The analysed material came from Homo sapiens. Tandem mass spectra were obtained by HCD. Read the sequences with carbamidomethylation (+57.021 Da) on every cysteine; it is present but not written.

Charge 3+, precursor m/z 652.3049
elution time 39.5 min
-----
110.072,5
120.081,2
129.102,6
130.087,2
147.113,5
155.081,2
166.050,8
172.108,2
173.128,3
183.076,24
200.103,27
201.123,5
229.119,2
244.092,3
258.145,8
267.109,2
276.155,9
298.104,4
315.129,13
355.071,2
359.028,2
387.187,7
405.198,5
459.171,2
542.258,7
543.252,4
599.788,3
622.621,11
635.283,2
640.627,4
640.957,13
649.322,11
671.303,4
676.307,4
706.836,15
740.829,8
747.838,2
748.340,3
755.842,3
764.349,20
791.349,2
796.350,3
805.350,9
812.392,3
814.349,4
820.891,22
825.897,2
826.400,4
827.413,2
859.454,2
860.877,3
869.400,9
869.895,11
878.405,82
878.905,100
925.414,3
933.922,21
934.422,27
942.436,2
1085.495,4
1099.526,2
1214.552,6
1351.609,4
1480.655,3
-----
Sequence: AQDLDDVIREEEHEEK [very strong, 99%]
PTMs: none
Formula: C80H127N23O34
Calculated mass: 1953.8916 Da
Share of listed intensity explained: 80%
Backbone bonds with an ion: 13 of 15
Organism: Homo sapiens
Neutral mass: 1953.893 Da
Order not shown by the fragments: R9-E11
Peak annotations:
y14 2+ M+1 878.905
y14 2+ 878.405
b2 200.103
y15-NH3 2+ M+1 934.422
b2-NH3 183.076
y13 2+ 820.891
y15-NH3 2+ 933.922
y12 2+ 764.349
y11 2+ 706.836
b3 315.129
y14-NH3 2+ 869.895
y10 2+ 649.322
y2 276.155
y14-H2O 2+ 869.400
y2-H2O 258.145
y3-H2O 387.187
y4 542.258
y1-H2O 129.102
internal-DL-CO 201.123
Imm-H 110.072
y1 147.113
y3 405.198
y8 1085.495
b3-NH3 298.104
y8 2+ 543.252
y5 671.303
internal-QD 244.092
y12-NH3 2+ 755.842
y9 2+ 599.788
internal-DL 229.119
a2 172.108
internal-EH 267.109
internal-DLDD 459.171
y15 2+ 942.436
y1-NH3 130.087